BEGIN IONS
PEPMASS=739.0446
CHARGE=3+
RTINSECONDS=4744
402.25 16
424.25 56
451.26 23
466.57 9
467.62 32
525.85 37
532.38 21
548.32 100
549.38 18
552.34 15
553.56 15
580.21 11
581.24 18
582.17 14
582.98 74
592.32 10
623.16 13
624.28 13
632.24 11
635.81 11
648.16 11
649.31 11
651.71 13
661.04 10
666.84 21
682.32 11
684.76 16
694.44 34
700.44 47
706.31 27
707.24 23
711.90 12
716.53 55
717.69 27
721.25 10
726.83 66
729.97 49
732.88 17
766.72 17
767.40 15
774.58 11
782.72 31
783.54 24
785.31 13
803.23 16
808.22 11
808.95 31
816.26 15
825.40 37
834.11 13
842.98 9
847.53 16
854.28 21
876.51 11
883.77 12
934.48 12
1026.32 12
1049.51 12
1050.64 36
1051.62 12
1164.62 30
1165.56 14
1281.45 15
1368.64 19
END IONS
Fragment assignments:
| m/z | ion |
|---|---|
| 548.32 | y2 |
| 424.25 | y5++ |
| 825.40 | b12-H2O++ or y13-H3PO4++ |
| 782.72 | y11++ |
| 451.26 | y1 |
| 1368.64 | b9 |
| 847.53 | y5 |
| 684.76 | b9++ or b10-H3PO4++ |
| 1281.45 | b8 |
| 785.31 | b12-H3PO4++ |
| 934.48 | y6 |
| 649.31 | y3 |
| 632.24 | b8-H2O++ or y3-NH3 |
| 635.81 | b9-H3PO4++ |
| 592.32 | b8-H3PO4++ |
Proposed peptides:
  [+304.2071]-YSPTS[+79.9663]PTYSPTTPK[+304.2071], 55%
  [+304.2071]-YS[+79.9663]PTSPTYSPTTPK[+304.2071], 30%
  [+304.2071]-YSPT[+79.9663]SPTYSPTTPK[+304.2071], 15%
Source protein: DNA-directed RNA polymerase II subunit RPB1 (Polr2a, P08775)
Residues: 1874-1887
Precursor neutral mass: 2214.112 Da

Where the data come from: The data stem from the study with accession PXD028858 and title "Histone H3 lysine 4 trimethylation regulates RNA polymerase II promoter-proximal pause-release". Sample from Mus musculus. Cell lysates immunoprecipitated with anti-RNAPII (8WG16) or IgG, on-bead trypsin/LysC digestion, TMTpro labelling, pooled, high-pH reversed-phase fractionation into 4 fractions plus unfractionated; nanoAcquity LC on Orbitrap Fusion Lumos. Recorded for this sample: strain: E14 embryonic stem cells, DPY30-mAID; material: cells; extract: immunoprecipitate; mixed conditions: vehicle (DMSO) 0 h and auxin 8 h; anti-RNA polymerase II and IgG control pull-downs. Protein cleavage by trypsin. Fragmentation by CID; spectra measured on Orbitrap Fusion Lumos. The fragment scans are low resolution (about ±0.5 m/z).